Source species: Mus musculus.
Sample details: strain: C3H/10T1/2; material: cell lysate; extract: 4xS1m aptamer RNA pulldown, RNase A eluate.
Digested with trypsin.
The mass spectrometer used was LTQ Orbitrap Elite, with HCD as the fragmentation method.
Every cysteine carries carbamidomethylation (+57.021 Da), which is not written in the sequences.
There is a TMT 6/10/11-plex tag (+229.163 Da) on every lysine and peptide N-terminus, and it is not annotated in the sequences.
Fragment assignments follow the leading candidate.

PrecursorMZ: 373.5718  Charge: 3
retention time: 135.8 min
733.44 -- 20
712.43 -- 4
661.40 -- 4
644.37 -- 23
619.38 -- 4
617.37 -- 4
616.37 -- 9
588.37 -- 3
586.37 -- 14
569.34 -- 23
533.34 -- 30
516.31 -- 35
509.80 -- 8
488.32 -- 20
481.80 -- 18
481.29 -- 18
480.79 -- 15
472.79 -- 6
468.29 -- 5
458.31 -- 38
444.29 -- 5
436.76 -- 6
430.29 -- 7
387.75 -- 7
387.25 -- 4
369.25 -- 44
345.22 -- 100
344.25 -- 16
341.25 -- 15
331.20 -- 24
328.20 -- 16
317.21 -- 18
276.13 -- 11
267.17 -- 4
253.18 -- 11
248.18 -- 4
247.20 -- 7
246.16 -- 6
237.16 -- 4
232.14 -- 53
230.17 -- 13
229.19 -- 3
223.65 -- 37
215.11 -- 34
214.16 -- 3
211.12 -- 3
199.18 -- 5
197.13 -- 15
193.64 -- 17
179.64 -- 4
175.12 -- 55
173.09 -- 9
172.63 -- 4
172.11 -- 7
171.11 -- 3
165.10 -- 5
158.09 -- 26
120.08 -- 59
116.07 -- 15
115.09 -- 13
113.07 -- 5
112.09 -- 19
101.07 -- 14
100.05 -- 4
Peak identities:
y3: 345.22
imm F: 120.08
y1: 175.12
y2: 232.14
y4: 458.31
b2-NH3: 516.31
y2-NH3: 215.11
b2: 533.34
y1-NH3: 158.09
b3^2: 331.20
b3-NH3: 644.37
y5-NH3: 569.34
y6: 733.44
imm R-NH3: 112.09
b1^2: 193.64
y3-NH3: 328.20
y5: 586.37
imm Q: 101.07
cleaved tag: 230.17
int FQ: 276.13
b4^2: 387.75
b5^2: 444.29
b3: 661.40
b2^2: 267.17
int LG: 171.11
Rank 1: RFQILGR [high]
Formula: C48[13C]4H88N15[15N]O11 | Monoisotopic mass: 1117.6923 Da | Matched intensity: 62% | Bonds covered: 6 of 6 | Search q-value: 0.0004 | Stretches of unproven order: none